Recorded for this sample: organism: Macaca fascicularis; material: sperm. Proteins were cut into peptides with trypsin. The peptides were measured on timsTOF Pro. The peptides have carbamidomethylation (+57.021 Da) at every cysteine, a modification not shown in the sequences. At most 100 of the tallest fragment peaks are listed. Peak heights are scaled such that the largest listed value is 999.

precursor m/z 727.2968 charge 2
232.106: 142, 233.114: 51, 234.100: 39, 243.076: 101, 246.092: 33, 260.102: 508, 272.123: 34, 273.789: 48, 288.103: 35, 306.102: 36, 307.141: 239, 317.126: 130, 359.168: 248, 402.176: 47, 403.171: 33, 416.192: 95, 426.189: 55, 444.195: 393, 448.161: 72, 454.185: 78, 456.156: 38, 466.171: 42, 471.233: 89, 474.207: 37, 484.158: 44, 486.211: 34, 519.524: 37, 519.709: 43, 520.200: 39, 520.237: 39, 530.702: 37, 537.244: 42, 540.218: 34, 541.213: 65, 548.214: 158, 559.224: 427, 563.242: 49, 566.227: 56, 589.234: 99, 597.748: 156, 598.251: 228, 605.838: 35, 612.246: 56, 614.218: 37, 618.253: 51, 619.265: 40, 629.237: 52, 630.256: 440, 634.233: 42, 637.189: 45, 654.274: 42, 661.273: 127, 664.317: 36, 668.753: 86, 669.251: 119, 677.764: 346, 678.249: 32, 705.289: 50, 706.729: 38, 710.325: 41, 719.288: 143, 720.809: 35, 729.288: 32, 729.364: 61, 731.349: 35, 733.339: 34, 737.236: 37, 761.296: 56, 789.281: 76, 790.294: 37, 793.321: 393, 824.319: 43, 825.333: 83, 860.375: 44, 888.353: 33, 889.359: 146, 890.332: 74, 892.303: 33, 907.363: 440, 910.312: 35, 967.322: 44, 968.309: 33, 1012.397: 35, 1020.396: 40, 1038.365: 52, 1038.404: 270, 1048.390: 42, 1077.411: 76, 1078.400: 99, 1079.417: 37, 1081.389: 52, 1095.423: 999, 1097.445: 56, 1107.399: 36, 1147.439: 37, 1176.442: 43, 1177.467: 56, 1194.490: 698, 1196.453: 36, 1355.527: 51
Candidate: VCVGMNYADHCK (high)
Monoisotopic mass: 1452.5948 Da
Error: -10.8 ppm
Explained intensity: 73%
Observed mass: 1452.579 Da
Matched peaks: 1095.42 y9 | 1194.49 y10 | 260.10 b2 | 907.36 y7 | 630.26 y5 | 559.22 y4 | 793.32 y6 | 444.20 y3 | 677.76 y11++ | 1038.40 y8 | 359.17 b3 | 307.14 y2 | 598.25 y10++ isotope | 548.21 y9++ | 597.75 y10++ | 889.36 y7-H2O | 232.11 a2 | 317.13 internal CVG | 661.27 b6 | 669.25 y11-NH3++ | 589.23 y10-NH3++ | 1078.40 y9-NH3 | 416.19 b4 | 668.75 y11-H2O++ | 454.19 y7++ | 1077.41 y9-H2O | 890.33 y7-NH3 | 448.16 internal CVGM | 541.21 y4-H2O | 1177.47 y10-NH3 | 612.25 y5-H2O | 426.19 y3-H2O | 402.18 internal VGMN | 484.16 internal ADHC | 519.71 y8++ | 466.17 internal GMNY | 1020.40 y8-H2O